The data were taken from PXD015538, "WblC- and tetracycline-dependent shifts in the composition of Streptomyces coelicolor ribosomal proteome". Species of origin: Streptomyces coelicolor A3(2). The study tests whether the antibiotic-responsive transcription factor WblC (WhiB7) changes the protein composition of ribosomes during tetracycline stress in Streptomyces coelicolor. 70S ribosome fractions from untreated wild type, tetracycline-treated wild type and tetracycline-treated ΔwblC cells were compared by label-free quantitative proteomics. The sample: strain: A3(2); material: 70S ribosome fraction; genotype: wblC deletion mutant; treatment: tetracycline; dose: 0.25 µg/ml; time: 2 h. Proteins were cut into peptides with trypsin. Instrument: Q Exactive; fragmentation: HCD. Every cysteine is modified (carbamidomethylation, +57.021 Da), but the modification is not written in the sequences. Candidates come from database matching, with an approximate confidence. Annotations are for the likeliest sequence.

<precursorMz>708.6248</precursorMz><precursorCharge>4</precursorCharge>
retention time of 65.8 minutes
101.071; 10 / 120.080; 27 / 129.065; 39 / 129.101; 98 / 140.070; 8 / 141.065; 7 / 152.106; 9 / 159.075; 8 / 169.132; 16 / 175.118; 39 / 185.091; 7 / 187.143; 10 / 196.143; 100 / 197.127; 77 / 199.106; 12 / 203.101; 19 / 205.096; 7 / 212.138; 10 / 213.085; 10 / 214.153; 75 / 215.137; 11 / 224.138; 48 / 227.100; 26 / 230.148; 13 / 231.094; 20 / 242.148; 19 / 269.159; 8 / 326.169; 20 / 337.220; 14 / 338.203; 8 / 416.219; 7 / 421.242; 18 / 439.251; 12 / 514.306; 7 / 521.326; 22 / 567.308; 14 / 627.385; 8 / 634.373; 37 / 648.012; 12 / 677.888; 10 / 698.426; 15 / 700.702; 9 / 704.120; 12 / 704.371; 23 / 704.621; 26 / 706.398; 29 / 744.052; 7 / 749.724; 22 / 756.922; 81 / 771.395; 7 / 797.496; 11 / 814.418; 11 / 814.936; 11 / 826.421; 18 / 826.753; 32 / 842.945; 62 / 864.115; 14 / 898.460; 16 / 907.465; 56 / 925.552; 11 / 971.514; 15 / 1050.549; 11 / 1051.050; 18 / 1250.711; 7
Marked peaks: y1 175.118; y9++ 521.326; y11++ 634.373; y12++ 677.888; y13++ 706.398; y14++ 756.922; y16++ 842.945; y17++ 907.465; y18++ 971.514; y18+++ 648.012; y20++ 1050.549; y20+++ 700.702; y21+++ 749.724; y23+++ 826.421; y24+++ 864.115; b2 242.148; y4-NH3 514.306; y5-NH3 627.385; y6-NH3 698.426; y7-NH3 797.496; y8-NH3 925.552; y11-NH3 1250.711; y17-H2O++ 898.460; b2-H2O 224.138; b3-H2O 337.220; b3-NH3 338.203; b4-NH3 439.251; b5-H2O 567.308; b7-H2O 771.395; a1 101.071; a2 214.153; precursor-H2O++++ 704.120; precursor-NH3++++ 704.371; internal-GT-H2O 141.065; internal-GT 159.075; internal-SP 185.091; internal-IT-CO 187.143; internal-IT-H2O 197.127; internal-PE-CO 199.106; internal-TE-CO 203.101; internal-FG 205.096; internal-TK-H2O 212.138; internal-TE-H2O 213.085; internal-IT 215.137; internal-PE 227.100; internal-TK 230.148; internal-TE 231.094; internal-PEV 326.169; F immonium 120.080; precursor-NH3++++ isotope 704.621; y23+++ isotope 826.753; y20++ isotope 1051.050
Rank 1: QIITEFGTKEGDTGSPEVQVALLSRR (prob. 99%)
Modifications: none
Calculated monoisotopic mass: 2830.4825 Da
Error: -4.4 ppm
Matched intensity: 77%
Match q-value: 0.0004
Source protein: Small ribosomal subunit protein uS15 (rpsO, O86655)
Location: 10-35
Taxon: Streptomyces coelicolor
Order not fixed by the main ion series: Q1-I2, T4-E5, G7-T8, G11-D12, P16-E17, V18-R25